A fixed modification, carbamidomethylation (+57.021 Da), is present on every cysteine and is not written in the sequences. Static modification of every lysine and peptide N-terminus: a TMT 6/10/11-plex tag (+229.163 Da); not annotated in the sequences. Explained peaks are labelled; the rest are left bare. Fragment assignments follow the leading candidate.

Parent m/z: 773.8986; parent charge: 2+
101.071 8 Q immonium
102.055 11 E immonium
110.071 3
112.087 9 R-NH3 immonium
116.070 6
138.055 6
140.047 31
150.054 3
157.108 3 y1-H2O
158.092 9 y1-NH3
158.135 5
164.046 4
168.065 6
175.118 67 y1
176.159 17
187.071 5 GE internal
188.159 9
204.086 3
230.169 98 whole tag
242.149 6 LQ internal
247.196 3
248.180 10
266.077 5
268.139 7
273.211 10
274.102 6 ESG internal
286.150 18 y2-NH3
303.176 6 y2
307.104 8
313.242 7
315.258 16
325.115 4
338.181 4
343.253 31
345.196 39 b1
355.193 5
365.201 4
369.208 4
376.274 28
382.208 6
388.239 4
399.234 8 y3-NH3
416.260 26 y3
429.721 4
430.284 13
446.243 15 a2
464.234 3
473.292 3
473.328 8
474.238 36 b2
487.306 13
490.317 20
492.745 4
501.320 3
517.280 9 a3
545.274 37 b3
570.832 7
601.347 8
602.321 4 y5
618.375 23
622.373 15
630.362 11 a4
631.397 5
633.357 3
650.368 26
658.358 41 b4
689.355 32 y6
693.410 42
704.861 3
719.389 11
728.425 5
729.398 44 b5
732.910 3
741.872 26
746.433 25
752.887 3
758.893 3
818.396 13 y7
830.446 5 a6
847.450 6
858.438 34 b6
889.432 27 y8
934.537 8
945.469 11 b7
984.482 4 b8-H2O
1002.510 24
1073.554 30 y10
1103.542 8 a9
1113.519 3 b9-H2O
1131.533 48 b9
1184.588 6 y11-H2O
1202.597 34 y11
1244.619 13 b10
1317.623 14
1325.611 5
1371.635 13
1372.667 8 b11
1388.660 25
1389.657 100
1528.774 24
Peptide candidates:
1. DEALAESGELQR: 0.99
Mods: only the fixed ones | Calculated mass: 1545.7838 Da | Mass error: -0.7 ppm | Share of listed intensity explained: 51% | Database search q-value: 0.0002 | Source protein: Spectrin beta chain (NEMVEDRAFT_v1g165235, A7S1C0) | Position in protein: 1035-1046 | Organism: Nematostella vectensis | Precursor neutral mass: 1545.783 Da

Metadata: Taxonomy: Nematostella vectensis. Conditions of this sample: material: decellularized mesoglea (extracellular matrix). Digestion of the proteins employed trypsin. Measured on Q Exactive.